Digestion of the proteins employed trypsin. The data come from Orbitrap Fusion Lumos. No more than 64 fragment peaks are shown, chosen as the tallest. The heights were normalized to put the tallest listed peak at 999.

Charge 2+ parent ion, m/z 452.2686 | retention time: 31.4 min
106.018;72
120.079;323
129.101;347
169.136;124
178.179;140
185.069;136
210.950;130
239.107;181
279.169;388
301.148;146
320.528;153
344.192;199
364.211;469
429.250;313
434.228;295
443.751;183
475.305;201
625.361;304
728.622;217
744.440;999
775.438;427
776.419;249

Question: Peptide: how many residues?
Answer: 8 residues long.

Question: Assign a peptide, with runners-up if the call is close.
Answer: KDGKPVFL, probability 95%

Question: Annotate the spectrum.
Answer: 775.438 = y7, 279.169 = y2, 120.079 = imm F, 429.250 = b4, 625.361 = b6, 344.192 = int PVF, 443.751 = precursor-NH3^2+, 301.148 = b3

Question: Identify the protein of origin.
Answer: Cytochrome c oxidase subunit 7A, mitochondrial (COX7A, Q9VHS2), residues 45 to 52; it is shared, with other genes numbering 1.

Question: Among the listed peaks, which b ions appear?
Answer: b3, b4 and b6.

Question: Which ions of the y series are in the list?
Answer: y2 and y7.

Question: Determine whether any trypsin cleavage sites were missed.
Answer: 1, located after K1.